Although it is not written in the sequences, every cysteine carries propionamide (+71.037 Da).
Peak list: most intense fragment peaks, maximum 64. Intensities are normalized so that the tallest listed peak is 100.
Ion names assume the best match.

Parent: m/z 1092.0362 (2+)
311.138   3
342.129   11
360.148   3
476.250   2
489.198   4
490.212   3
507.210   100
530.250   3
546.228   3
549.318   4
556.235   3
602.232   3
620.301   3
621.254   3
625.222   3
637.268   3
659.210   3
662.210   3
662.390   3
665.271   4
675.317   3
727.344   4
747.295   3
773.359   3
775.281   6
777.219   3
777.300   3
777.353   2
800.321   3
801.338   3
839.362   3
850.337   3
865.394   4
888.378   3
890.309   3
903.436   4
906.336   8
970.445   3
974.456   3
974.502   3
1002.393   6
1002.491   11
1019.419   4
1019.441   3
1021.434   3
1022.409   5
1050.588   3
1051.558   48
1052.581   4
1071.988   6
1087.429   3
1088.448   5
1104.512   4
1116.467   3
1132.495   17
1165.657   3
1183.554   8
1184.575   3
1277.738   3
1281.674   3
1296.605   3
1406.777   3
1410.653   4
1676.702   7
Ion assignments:
1051.558: y(8)
1132.495: b(9)
906.336: b(7)
1002.393: b(8)-NH3
903.436: y(14)-H2O²⁺
1019.419: b(8)
1104.512: a(9)
549.318: y(4)
777.300: b(6)
662.390: y(5)
1406.777: y(11)
546.228: int. CEEL
1277.738: y(10)
Likeliest peptide: IMDNCEELIPEYLNFIR
ID confidence: high, 85%
Mods: only the fixed ones
Mass error: +6.4 ppm
Matched intensity: 28%
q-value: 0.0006
Residues the ladder does not order: I1-E6, P10-Y12, N14-R17

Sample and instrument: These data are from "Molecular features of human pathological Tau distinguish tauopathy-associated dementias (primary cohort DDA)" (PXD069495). Organism of origin: Homo sapiens. Conditions of this sample: material: cerebral cortex; clinical group: Alzheimer disease; extract: sarkosyl-insoluble fraction. Protease used: trypsin. Spectra were acquired on timsTOF Pro.